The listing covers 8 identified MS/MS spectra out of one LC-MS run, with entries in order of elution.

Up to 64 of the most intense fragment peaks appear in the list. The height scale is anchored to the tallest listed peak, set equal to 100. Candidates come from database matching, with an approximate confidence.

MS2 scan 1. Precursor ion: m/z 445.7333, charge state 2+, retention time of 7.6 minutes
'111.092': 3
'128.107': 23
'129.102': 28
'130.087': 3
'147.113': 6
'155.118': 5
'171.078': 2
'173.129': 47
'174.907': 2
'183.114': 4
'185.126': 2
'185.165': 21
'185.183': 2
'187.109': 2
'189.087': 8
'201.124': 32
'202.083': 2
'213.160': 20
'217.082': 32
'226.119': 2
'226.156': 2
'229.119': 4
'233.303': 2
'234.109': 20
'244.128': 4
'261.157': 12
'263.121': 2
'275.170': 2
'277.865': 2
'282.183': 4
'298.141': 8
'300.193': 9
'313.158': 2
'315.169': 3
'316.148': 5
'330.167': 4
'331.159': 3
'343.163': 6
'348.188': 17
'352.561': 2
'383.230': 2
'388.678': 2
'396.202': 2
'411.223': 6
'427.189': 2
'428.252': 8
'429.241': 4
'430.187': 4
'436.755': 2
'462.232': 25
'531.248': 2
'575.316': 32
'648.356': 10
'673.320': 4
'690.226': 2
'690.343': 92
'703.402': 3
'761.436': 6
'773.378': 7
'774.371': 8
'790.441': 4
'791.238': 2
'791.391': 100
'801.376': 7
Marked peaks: {"791.391": "y7", "690.343": "y6", "173.129": "a2", "201.124": "b2", "217.082": "int(TD)", "575.316": "y5", "129.102": "y1-H2O", "462.232": "y4", "348.188": "y3", "261.157": "y2", "298.141": "b3-H2O", "189.087": "int(TD-CO)", "774.371": "y7-NH3", "773.378": "y7-H2O", "147.113": "y1", "343.163": "int(DLN)", "411.223": "b4-H2O", "316.148": "b3", "673.320": "y6-NH3", "229.119": "int(DL)", "330.167": "int(TDL)", "183.114": "b2-H2O", "244.128": "y2-NH3", "130.087": "y1-NH3", "315.169": "int(LNS)", "331.159": "y3-NH3", "396.202": "y7^2+", "202.083": "int(NS)"}
Plausible peptides:
1) VTDLNSNK (99%)
Bonds covered: 7 of 7

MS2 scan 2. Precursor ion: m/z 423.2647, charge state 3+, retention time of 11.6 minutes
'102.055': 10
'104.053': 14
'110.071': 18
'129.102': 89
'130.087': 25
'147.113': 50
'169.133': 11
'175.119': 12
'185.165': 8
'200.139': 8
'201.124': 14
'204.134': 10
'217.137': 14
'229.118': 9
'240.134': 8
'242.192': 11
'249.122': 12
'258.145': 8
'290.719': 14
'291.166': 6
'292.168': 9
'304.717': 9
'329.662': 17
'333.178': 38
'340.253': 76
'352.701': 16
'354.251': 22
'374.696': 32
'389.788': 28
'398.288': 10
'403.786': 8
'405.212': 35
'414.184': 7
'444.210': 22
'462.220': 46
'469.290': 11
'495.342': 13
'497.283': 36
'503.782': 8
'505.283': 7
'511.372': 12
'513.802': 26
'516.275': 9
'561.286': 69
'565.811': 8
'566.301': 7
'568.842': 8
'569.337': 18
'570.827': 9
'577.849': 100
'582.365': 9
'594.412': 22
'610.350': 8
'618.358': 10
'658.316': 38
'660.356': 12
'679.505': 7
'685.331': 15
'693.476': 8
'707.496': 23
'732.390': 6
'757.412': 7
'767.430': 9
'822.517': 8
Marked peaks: {"577.849": "y10^2+", "129.102": "y1-H2O", "561.286": "y5", "147.113": "y1", "462.220": "y4", "333.178": "y3", "513.802": "y9^2+", "130.087": "y1-NH3", "707.496": "b6", "354.251": "b6^2+", "444.210": "y4-H2O", "569.337": "y10-NH3^2+", "201.124": "int(VE-CO)", "495.342": "int(KRLP)", "660.356": "y6", "511.372": "b4", "102.055": "immonium E", "398.288": "b3", "229.118": "int(VE)", "304.717": "b5^2+", "568.842": "y10-H2O^2+", "258.145": "y2-H2O", "403.786": "b7^2+", "505.283": "y9-NH3^2+", "757.412": "y7"}
Plausible peptides:
1) IKRLPVVEGEK (99%)
Bonds covered: 9 of 10

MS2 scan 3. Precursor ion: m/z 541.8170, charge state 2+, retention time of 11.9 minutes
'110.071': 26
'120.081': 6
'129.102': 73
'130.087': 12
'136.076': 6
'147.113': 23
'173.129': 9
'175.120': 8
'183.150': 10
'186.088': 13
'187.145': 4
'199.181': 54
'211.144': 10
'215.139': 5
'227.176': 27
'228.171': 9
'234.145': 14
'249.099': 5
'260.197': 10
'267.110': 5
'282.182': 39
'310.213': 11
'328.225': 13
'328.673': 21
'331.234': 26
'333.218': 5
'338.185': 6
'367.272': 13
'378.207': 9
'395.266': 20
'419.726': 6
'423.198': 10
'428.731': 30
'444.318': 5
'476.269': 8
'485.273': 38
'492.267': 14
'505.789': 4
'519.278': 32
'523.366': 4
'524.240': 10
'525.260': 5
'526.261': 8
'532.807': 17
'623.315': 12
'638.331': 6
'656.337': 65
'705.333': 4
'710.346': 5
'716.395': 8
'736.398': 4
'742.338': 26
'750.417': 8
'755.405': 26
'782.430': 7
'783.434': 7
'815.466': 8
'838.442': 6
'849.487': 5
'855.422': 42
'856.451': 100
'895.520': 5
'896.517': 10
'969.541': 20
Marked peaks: {"856.451": "y8", "129.102": "y1-H2O", "656.337": "y6", "199.181": "a2", "485.273": "y9^2+", "519.278": "y5", "428.731": "y8^2+", "227.176": "b2", "110.071": "immonium H", "755.405": "y7", "147.113": "y1", "328.673": "y6^2+", "969.541": "y9", "532.807": "precursor-H2O^2+", "234.145": "y2", "328.225": "b3", "130.087": "y1-NH3", "310.213": "b3-H2O", "423.198": "int(VHGE)", "378.207": "y7^2+", "750.417": "b7", "476.269": "y9-H2O^2+", "419.726": "y8-H2O^2+", "638.331": "y6-H2O", "838.442": "y8-H2O", "338.185": "int(TVH)", "215.139": "int(LT)", "333.218": "y3", "849.487": "b8", "187.145": "int(LT-CO)"}
Plausible peptides:
1) ILTVHGEVSK (99%)
Bonds covered: 8 of 9

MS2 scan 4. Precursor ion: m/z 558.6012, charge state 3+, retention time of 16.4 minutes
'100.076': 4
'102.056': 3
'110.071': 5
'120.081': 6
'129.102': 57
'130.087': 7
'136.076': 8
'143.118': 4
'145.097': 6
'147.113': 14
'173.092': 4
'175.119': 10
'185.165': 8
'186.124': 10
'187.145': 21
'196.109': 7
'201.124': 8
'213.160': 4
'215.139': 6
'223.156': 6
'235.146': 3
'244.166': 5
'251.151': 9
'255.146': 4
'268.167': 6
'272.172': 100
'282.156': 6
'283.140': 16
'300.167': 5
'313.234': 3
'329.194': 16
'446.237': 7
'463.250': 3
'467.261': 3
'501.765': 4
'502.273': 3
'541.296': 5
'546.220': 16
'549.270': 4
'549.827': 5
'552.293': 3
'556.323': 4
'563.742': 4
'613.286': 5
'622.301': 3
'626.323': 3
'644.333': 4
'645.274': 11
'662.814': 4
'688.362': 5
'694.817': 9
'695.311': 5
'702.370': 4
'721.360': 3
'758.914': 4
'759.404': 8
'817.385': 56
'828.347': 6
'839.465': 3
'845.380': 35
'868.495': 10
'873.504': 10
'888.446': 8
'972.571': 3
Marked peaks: {"129.102": "y1-H2O", "147.113": "y1", "645.274": "y10^2+", "694.817": "y11^2+", "136.076": "immonium Y", "130.087": "y1-NH3", "268.167": "b3-H2O", "145.097": "a2", "110.071": "immonium H", "173.092": "b2", "563.742": "y9^2+", "662.814": "y11-CH4SO^2+", "463.250": "y4", "626.323": "y5"}
Plausible peptides:
1) ATIVYDTM[+15.9949]HYSTQK (90%)
Bonds covered: 7 of 13

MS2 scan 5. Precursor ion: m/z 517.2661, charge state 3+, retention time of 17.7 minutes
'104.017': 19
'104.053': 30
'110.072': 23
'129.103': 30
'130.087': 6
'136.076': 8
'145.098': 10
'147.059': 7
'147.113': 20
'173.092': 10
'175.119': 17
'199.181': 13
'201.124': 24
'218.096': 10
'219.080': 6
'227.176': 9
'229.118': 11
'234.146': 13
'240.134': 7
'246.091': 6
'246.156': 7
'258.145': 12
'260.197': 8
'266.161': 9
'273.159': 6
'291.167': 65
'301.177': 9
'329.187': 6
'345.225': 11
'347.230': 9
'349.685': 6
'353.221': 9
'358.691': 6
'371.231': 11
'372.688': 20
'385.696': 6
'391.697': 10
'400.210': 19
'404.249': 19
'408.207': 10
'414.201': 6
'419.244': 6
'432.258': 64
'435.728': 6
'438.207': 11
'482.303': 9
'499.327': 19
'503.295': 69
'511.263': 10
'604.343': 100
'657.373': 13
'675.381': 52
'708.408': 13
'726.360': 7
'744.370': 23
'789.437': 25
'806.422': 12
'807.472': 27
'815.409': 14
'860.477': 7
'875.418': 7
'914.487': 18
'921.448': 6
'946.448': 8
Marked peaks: {"604.343": "y6", "503.295": "y5", "432.258": "y4", "675.381": "y7", "104.053": "immonium M", "201.124": "int(SL)", "110.072": "immonium H", "744.370": "b6", "372.688": "b6^2+", "175.119": "y1", "657.373": "y7-H2O", "258.145": "int(ASV)", "806.422": "y8", "229.118": "int(LD)", "345.225": "y3", "438.207": "b7^2+", "145.098": "int(AT-CO)", "173.092": "int(AT)", "511.263": "precursor-H2O^3+", "266.161": "b2", "136.076": "immonium Y", "946.448": "b8", "240.134": "int(ASV-H2O)", "875.418": "b7", "726.360": "b6-H2O", "246.156": "y2", "329.187": "y7-H2O^2+", "921.448": "y9"}
Plausible peptides:
1) HKYSLDMATASVAR (99%)
Bonds covered: 10 of 13

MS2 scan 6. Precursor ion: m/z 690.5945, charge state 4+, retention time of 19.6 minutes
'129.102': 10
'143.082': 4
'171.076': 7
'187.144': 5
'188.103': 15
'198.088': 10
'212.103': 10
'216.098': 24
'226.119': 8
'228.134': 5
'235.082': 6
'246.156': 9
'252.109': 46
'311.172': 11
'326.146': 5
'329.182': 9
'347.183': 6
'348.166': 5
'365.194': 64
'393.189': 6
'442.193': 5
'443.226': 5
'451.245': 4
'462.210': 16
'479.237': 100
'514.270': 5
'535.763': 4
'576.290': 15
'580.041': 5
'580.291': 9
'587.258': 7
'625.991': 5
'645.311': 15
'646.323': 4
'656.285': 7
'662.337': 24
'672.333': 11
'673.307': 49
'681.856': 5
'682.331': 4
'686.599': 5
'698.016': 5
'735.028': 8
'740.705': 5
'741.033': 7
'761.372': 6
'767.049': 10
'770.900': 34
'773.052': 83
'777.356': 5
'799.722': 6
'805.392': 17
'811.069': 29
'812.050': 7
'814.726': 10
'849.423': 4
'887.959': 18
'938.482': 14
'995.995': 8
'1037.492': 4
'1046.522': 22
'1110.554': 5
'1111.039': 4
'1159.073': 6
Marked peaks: {"773.052": "y20^3+", "770.900": "y13^2+", "811.069": "y21^3+", "216.098": "b2", "1046.522": "y18^2+", "887.959": "y15^2+", "188.103": "y3^2+", "938.482": "y16^2+", "311.172": "b3-H2O", "198.088": "b2-H2O", "246.156": "y2", "329.182": "b3", "995.995": "y17^2+", "741.033": "y19^3+ 13C", "1159.073": "y20^2+", "698.016": "y18^3+", "514.270": "y13^3+", "1110.554": "y19^2+", "443.226": "b4", "740.705": "y19^3+", "442.193": "int(PQTD)", "625.991": "y16^3+"}
Plausible peptides:
1) NTINPQTDTPHPPKRIENAMEEAR (99%)
Bonds covered: 11 of 23

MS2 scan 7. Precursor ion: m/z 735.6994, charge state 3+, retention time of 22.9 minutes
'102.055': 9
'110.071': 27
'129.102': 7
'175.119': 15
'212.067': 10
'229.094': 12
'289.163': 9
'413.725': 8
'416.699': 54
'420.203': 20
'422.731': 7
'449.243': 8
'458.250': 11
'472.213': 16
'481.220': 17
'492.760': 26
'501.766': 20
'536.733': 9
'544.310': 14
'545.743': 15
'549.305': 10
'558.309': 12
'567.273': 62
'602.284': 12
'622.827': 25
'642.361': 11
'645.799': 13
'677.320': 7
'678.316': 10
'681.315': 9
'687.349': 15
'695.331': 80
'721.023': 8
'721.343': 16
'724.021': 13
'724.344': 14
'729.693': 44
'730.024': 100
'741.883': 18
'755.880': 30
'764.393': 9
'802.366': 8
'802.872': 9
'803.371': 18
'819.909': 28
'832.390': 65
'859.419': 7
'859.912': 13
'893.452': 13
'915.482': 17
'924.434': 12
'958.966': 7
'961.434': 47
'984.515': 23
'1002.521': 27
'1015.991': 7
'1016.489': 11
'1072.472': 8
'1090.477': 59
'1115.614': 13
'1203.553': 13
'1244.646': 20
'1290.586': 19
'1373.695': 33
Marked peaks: {"730.024": "precursor-NH3^3+", "695.331": "y5", "832.390": "y6", "567.273": "y4", "1090.477": "y8", "416.699": "y6^2+", "961.434": "y7", "729.693": "precursor-H2O^3+", "1373.695": "b12", "755.880": "b13^2+", "819.909": "b14^2+", "1002.521": "b9", "110.071": "immonium H", "492.760": "b9-H2O^2+", "622.827": "b11^2+", "984.515": "b9-H2O", "501.766": "b9^2+", "420.203": "y3", "1244.646": "b11", "1290.586": "y10", "481.220": "y7^2+", "915.482": "b8", "472.213": "y7-H2O^2+", "687.349": "b12^2+", "175.119": "y1", "545.743": "y8^2+", "1203.553": "y9", "893.452": "b15^2+", "1115.614": "b10", "645.799": "y10^2+", "602.284": "y9^2+", "558.309": "b10^2+", "1016.489": "b17^2+ 13C", "642.361": "b5", "458.250": "b8^2+", "549.305": "b10-H2O^2+", "289.163": "y2", "536.733": "y8-H2O^2+", "681.315": "y11^2+", "102.055": "immonium E", "449.243": "b8-H2O^2+", "1072.472": "y8-H2O", "413.725": "b7-H2O^2+", "958.966": "b16^2+", "422.731": "b7^2+", "1015.991": "b17^2+"}
Plausible peptides:
1) KRDLETTASIEEHQFMNR (99%)
Bonds covered: 12 of 17

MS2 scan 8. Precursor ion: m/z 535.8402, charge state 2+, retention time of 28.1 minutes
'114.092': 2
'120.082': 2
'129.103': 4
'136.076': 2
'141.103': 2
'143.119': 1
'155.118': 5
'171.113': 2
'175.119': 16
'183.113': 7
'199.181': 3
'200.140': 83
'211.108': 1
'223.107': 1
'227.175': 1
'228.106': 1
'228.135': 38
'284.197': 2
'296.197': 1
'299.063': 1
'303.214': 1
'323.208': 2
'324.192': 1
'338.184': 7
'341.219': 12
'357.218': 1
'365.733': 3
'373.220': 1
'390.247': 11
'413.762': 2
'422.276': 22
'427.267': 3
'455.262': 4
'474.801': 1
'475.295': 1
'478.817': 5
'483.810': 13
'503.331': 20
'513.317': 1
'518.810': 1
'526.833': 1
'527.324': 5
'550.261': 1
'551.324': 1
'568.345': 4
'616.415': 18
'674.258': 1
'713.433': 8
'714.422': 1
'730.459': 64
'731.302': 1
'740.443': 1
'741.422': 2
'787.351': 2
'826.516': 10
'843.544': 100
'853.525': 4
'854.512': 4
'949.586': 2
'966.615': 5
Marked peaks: {"843.544": "y7", "200.140": "a2", "730.459": "y6", "228.135": "b2", "422.276": "y7^2+", "503.331": "y4", "616.415": "y5", "175.119": "y1", "341.219": "b3", "390.247": "y3", "826.516": "y7-NH3", "713.433": "y6-NH3", "478.817": "y8^2+", "527.324": "precursor-NH3^2+", "568.345": "b5", "455.262": "b4", "365.733": "y6^2+", "199.181": "int(IL-CO)", "427.267": "a4", "413.762": "y7-NH3^2+", "323.208": "b3-H2O", "211.108": "b2-NH3", "526.833": "precursor-H2O^2+", "303.214": "y2", "373.220": "y3-NH3", "324.192": "b3-NH3", "227.175": "int(IL)", "357.218": "y6-NH3^2+", "551.324": "b5-NH3"}
Plausible peptides:
1) NILNLISKR (99%)
Bonds covered: 8 of 8

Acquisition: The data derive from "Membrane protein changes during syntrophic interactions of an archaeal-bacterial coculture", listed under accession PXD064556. Organisms in this study: Nitratidesulfovibrio vulgaris str. Hildenborough and Methanococcus maripaludis S2. Sample conditions: treatment: monoculture; material: whole cells; medium: CCMA medium, anaerobic, 37 °C; time: stationary phase. The sample was digested using trypsin. Peptides were fragmented with HCD and the spectra were recorded on Orbitrap Exploris 480.